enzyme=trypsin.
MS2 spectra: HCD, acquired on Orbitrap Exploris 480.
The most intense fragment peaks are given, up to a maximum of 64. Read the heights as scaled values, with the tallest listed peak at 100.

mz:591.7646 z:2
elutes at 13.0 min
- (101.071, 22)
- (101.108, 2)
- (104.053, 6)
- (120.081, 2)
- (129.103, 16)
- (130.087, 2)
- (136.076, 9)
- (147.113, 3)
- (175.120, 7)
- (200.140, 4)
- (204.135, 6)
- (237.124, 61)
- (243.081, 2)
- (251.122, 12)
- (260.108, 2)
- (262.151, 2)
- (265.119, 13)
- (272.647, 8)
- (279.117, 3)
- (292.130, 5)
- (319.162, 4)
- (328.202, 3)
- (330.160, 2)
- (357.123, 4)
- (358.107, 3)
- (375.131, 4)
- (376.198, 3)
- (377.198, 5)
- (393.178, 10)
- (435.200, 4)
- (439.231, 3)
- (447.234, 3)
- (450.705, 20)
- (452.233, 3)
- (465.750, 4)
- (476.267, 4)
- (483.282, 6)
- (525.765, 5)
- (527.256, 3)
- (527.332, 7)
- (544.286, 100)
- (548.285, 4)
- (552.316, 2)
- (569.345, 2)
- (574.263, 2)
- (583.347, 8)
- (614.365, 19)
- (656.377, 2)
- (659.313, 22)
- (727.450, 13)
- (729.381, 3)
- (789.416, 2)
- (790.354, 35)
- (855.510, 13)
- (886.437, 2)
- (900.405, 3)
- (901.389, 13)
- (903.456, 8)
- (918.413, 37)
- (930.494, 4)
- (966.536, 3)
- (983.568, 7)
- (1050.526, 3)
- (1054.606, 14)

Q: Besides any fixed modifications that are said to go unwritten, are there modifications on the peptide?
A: No modifications to list.

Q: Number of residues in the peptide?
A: Residues: 10.

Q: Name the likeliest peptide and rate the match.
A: {"TYQMDPANSR": "99%"}

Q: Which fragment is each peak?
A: 544.286 (y5), 237.124 (a2), 918.413 (y8), 790.354 (y7), 659.313 (y6), 101.071 (imm(Q)), 450.705 (y8-H2O^2+), 265.119 (b2), 901.389 (y8-NH3), 393.178 (b3), 136.076 (imm(Y)), 272.647 (y5^2+), 175.120 (y1), 104.053 (imm(M)), 292.130 (internal YQ), 447.234 (y4), 376.198 (y3), 527.256 (y5-NH3), 900.405 (y8-H2O), 262.151 (y2), 260.108 (internal QM), 330.160 (y6^2+)
Likely co-fragmented peptide: KAQQISPAALR (2+, m/z 591.86): 200.140 (b2), 328.202 (b3), 527.332 (y5), 569.345 (b5), 614.365 (y6), 656.377 (b6), 727.450 (y7), 855.510 (y8), 983.568 (y9), 1054.606 (y10)